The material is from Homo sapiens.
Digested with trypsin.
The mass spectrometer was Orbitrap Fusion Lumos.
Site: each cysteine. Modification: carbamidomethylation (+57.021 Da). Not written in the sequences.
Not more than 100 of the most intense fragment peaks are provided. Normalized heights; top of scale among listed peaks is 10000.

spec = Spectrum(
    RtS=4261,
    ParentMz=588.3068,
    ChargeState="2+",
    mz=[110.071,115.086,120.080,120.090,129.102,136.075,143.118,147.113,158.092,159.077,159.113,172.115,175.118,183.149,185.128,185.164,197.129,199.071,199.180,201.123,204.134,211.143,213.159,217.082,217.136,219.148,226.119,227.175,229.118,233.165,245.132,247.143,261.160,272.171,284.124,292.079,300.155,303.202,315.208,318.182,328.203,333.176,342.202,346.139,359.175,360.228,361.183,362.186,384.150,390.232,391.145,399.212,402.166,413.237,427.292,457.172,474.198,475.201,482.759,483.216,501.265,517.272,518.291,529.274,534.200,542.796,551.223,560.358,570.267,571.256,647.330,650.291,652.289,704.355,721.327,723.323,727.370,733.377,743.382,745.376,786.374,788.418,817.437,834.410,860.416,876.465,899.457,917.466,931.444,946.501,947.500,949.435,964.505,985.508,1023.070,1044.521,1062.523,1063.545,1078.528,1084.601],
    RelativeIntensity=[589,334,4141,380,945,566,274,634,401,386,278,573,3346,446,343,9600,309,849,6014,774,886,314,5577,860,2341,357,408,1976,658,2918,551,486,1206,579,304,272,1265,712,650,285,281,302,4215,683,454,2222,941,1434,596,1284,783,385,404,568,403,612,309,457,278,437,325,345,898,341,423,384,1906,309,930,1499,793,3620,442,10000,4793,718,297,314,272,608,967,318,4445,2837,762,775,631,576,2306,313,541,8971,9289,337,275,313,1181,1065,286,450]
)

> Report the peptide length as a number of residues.
It has 10 residues.

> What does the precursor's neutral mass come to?
1174.599 Da, from (m/z − 1.00728) × 2.

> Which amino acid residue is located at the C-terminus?
Arginine, symbol R.

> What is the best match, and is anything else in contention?
LLDLAVCTDR
Estimated probability: 99%

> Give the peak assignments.
175.12 -> y1; 551.22 -> y4; 650.29 -> y5; 721.33 -> y6; 834.41 -> y7; 949.44 -> y8; 1062.52 -> y9; 227.18 -> b2; 342.20 -> b3; 158.09 -> y1-17; 534.20 -> y4-17; 1044.52 -> y9-18; 199.18 -> a2; 300.16 -> DLA internal; 413.24 -> LDLA internal

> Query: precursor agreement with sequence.
The deviation from the calculated m/z of 588.3081 is -2.2 ppm.

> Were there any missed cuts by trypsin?
None present.

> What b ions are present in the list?
b2 and b3.